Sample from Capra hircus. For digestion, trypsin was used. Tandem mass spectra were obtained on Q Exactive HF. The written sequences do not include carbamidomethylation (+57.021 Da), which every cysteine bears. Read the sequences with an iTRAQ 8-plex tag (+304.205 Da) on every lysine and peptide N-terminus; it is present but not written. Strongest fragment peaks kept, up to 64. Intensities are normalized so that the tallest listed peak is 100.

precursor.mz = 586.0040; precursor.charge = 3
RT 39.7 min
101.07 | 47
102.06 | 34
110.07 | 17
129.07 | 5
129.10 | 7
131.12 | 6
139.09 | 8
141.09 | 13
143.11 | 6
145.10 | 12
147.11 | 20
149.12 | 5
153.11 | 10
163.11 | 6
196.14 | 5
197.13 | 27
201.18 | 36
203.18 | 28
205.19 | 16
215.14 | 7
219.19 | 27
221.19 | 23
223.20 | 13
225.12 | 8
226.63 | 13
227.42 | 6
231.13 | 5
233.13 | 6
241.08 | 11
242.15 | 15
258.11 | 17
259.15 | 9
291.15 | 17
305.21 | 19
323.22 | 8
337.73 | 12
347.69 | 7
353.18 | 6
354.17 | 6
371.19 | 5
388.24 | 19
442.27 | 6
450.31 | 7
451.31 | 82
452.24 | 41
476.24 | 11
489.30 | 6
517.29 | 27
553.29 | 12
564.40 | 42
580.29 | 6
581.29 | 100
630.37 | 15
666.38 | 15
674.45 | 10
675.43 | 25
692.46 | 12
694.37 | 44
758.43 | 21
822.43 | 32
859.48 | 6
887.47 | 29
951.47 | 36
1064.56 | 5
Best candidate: M[+15.9949]ELQEIQLK [0.50]; else M[+15.9949]EIQEIQLK [0.50]
Mass alone cannot separate the I and L versions.
Peak annotations, taking the likeliest candidate:
101.07 | 47 = Q immonium
102.06 | 34 = E immonium
110.07 | 17 = ?
129.07 | 5 = ?
129.10 | 7 = ?
131.12 | 6 = ?
139.09 | 8 = ?
141.09 | 13 = ?
143.11 | 6 = ?
145.10 | 12 = ?
147.11 | 20 = ?
149.12 | 5 = ?
153.11 | 10 = ?
163.11 | 6 = ?
196.14 | 5 = ?
197.13 | 27 = ?
201.18 | 36 = ?
203.18 | 28 = ?
205.19 | 16 = ?
215.14 | 7 = ?
219.19 | 27 = ?
221.19 | 23 = ?
223.20 | 13 = ?
225.12 | 8 = ?
226.63 | 13 = ?
227.42 | 6 = ?
231.13 | 5 = ?
233.13 | 6 = ?
241.08 | 11 = ?
242.15 | 15 = ?
258.11 | 17 = ?
259.15 | 9 = ?
291.15 | 17 = ?
305.21 | 19 = intact tag
323.22 | 8 = ?
337.73 | 12 = ?
347.69 | 7 = ?
353.18 | 6 = internal-ELQ-H2O
354.17 | 6 = ?
371.19 | 5 = internal-ELQ
388.24 | 19 = ?
442.27 | 6 = ?
450.31 | 7 = ?
451.31 | 82 = y1
452.24 | 41 = b1
476.24 | 11 = ?
489.30 | 6 = ?
517.29 | 27 = b2-CH4SO
553.29 | 12 = a2
564.40 | 42 = y2
580.29 | 6 = ?
581.29 | 100 = b2
630.37 | 15 = b3-CH4SO
666.38 | 15 = a3
674.45 | 10 = y3-H2O
675.43 | 25 = y3-NH3
692.46 | 12 = y3
694.37 | 44 = b3
758.43 | 21 = b4-CH4SO
822.43 | 32 = b4
859.48 | 6 = ?
887.47 | 29 = b5-CH4SO
951.47 | 36 = b5
1064.56 | 5 = b6